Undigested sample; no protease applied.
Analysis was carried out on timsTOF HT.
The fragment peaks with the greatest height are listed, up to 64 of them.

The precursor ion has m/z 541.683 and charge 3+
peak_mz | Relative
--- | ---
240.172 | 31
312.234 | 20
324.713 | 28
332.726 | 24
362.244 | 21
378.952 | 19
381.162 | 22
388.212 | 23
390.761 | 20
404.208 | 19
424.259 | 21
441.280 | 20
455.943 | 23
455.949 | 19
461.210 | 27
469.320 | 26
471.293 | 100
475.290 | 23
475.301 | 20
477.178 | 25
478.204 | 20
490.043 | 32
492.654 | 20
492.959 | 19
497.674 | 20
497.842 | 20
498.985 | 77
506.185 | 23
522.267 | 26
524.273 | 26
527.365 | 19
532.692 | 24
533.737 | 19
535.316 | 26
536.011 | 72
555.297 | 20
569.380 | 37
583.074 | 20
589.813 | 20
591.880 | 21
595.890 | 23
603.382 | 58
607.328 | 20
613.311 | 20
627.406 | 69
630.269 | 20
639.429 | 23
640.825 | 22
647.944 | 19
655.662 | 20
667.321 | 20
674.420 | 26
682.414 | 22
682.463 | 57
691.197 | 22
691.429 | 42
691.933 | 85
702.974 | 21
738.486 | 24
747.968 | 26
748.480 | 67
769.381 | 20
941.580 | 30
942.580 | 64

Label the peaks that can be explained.
332.73: b6-H2O^2, 424.26: b4-NH3, 441.28: b4, 471.29: y9^2, 475.29: y4, 498.99: y14^3, 536.01: p-NH3^3, 569.38: b5, 591.88: y11^2, 603.38: y5, 627.41: y12^2, 674.42: y6, 682.41: y13-H2O^2, 682.46: b6, 691.43: y13^2, 702.97: b13^2, 738.49: b14^2, 747.97: y14^2, 941.58: y9

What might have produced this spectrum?
KIQAKLPGIAKKKAE
Conf.: confident
Competing matches: none